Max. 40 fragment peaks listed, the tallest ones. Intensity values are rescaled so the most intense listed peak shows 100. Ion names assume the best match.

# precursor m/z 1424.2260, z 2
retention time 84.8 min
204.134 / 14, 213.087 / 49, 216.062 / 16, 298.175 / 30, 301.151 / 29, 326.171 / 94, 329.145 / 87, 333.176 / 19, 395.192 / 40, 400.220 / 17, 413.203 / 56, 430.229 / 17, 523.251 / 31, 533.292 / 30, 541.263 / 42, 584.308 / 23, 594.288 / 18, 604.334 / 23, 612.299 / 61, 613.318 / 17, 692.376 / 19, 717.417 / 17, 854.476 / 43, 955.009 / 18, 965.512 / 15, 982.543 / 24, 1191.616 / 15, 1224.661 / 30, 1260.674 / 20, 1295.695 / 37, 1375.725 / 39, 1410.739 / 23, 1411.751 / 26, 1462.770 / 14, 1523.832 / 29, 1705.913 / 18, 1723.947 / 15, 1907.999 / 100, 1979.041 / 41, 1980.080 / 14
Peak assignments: [(204.13, "y2"), (333.18, "y3"), (533.29, "y5"), (604.33, "y6"), (717.42, "y7"), (854.48, "y8"), (982.54, "y9"), (1224.66, "y11"), (1295.70, "y12"), (1410.74, "y13"), (1523.83, "y14"), (1723.95, "y16"), (1908.00, "y18"), (1979.04, "y19"), (216.06, "b2"), (329.15, "b3"), (965.51, "y9-NH3"), (1705.91, "y16-H2O"), (301.15, "a3"), (213.09, "int PD"), (326.17, "int DIP"), (400.22, "int LSQA"), (413.20, "int PDLS"), (541.26, "int PDLSQ"), (612.30, "int PDLSQA"), (613.32, "int PSSLLD"), (1411.75, "y13 isotope")]
Candidate sequences:
1) [Carbamyl]-GDIPDLSQAPSSLLDALEQHLASLEGK	0.99
Modified residues: carbamylation on the N-terminus
Chemical formula: C122H199N33O45
Mass error: +2.7 ppm
Explained intensity: 77%
Backbone bonds with an ion: 16 of 26
Protein match: Phosphatidylinositol-binding clathrin assembly protein (PICALM, Q13492)
Residues: 262-288
Taxon: Homo sapiens
Order not shown by the fragments: G1-D2, P4-Q8, P10-S11, S12-L13, L17-E18, S23-L24, G26-K27

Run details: This sample is of Homo sapiens origin. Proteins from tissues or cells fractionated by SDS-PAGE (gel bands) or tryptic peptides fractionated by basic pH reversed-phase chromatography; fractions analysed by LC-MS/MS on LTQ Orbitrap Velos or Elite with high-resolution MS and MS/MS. Recorded for this sample: clinical group: histologically normal; time: adult; material: monocytes; extract: basic reversed-phase peptide fractionation; method: basic reversed-phase fractionation, LTQ Orbitrap Elite; fraction: 02. Proteolysis was carried out with trypsin. The peptide ions were fragmented by HCD.